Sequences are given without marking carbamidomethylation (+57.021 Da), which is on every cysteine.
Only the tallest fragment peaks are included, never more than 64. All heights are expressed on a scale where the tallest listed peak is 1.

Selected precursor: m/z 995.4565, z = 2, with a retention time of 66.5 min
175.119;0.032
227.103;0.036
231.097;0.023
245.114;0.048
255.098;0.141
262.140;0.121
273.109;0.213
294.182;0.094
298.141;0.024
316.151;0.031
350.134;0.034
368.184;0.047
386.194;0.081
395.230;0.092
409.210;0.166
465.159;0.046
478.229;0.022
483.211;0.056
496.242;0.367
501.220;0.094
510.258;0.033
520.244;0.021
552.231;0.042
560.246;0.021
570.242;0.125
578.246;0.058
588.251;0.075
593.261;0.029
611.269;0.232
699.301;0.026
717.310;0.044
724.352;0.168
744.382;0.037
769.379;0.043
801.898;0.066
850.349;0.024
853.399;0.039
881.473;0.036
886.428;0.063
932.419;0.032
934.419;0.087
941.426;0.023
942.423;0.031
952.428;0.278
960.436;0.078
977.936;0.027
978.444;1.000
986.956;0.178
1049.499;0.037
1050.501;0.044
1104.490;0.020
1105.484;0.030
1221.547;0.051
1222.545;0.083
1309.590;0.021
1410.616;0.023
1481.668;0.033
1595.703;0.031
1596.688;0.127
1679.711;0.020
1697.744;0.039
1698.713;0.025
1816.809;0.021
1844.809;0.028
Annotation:
294.182: y2
395.230: y3
510.258: y4
769.379: y7
941.426: y9
1104.490: y10
886.428: b8
1049.499: b9
1221.547: b11
611.269: b11(2+)
1595.703: b15
1679.711: b16-17
986.956: precursor-17(2+)
1050.501: b9 M+1
Putative peptide: [Acetyl]-GSSDDRIIYGDSTADTFK 0.35
Precursor neutral mass: 1988.898 Da

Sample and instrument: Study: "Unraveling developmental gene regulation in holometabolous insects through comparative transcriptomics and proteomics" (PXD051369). Source species: Bombyx mori. The sample: material: whole animal; time: pupa, day 3 post-pupation; stage: pupa. Digestion was done with trypsin. Setup: Orbitrap Exploris 480, HCD.